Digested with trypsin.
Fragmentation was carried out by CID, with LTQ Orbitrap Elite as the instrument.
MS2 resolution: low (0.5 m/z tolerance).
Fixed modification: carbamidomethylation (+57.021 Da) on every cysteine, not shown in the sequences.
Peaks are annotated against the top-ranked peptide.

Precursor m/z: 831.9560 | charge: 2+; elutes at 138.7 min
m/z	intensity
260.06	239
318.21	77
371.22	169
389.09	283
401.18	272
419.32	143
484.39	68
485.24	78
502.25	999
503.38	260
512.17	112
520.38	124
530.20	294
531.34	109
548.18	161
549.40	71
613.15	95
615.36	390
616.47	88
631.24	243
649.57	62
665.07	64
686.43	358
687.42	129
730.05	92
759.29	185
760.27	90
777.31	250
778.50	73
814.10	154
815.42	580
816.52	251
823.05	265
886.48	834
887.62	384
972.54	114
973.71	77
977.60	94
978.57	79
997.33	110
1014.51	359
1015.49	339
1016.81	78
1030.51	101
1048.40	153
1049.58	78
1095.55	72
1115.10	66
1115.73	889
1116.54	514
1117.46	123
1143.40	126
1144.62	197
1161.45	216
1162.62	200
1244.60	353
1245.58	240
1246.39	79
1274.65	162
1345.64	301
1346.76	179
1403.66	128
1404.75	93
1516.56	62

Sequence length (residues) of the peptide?
Length: 15 residues.

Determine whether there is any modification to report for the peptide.
No modifications to list.

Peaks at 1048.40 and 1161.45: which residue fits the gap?
The gap comes to 113.05. The residue that fits is leucine or isoleucine (L/I), residue mass 113.08.

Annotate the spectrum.
mz,ion
260.06,y2+
389.09,y3+
502.25,y4+
615.36,y5+
686.43,y6+
815.42,y7+
886.48,y8+
1014.51,y9+
1115.73,y10+
1244.60,y11+
1345.64,y12+
730.05,y13++
318.21,b3+
419.32,b4+
548.18,b5+
777.31,b7+
1048.40,b10+
1161.45,b11+
1274.65,b12+
1403.66,b13+
371.22,y3-H2O+
484.39,y4-H2O+
485.24,y4-NH3+
401.18,b4-H2O+
530.20,b5-H2O+
631.24,b6-H2O+
759.29,b7-H2O+
1030.51,b10-H2O+
823.05,parent-H2O++
503.38,y4+ iso1
531.34,b5-H2O+ iso1
616.47,y5+ iso1
687.42,y6+ iso1
778.50,b7+ iso1
816.52,y7+ iso1
887.62,y8+ iso1
1049.58,b10+ iso1
1116.54,y10+ iso1
1162.62,b11+ iso1
1245.58,y11+ iso1
1346.76,y12+ iso1
1404.75,b13+ iso1

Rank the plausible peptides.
{"FGLTETQAEAILELK": 0.99}

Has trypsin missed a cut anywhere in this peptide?
No missed cleavages.

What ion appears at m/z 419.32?
Ion b4+ is the peak at m/z 419.32: the first 4 residues (FGLT), charge 1+.